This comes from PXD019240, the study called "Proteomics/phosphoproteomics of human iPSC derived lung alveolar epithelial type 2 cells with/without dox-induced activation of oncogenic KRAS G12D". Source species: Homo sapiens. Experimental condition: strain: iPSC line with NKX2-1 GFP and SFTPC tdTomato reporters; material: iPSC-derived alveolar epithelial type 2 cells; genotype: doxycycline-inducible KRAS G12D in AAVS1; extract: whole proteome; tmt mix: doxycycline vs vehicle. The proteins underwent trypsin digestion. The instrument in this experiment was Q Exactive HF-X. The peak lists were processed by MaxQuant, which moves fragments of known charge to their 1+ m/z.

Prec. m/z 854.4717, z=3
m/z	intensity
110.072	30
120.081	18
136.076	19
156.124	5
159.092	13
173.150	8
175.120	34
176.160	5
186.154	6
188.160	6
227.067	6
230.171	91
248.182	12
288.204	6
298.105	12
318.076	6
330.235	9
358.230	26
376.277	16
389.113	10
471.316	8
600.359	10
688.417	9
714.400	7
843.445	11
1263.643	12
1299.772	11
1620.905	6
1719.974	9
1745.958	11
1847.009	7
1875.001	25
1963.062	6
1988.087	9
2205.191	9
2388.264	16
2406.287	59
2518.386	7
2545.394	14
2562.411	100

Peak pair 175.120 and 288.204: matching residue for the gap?
The observed gap, 113.084, agrees with the residue mass of leucine or isoleucine (L/I), 113.084.

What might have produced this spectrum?
(+229.16)-QLENEVK(+229.16)STQEEIWTLR [0.99]

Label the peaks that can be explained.
230.17 [whole tag]; 175.12 [y1]; 358.23 [b1]; 159.09 [imm(W)]; 1299.77 [b7]; 843.45 [b5]; 600.36 [b3]; 330.24 [a1]; 688.42 [y5]; 471.32 [b2]; 714.40 [b4]; 288.20 [y2]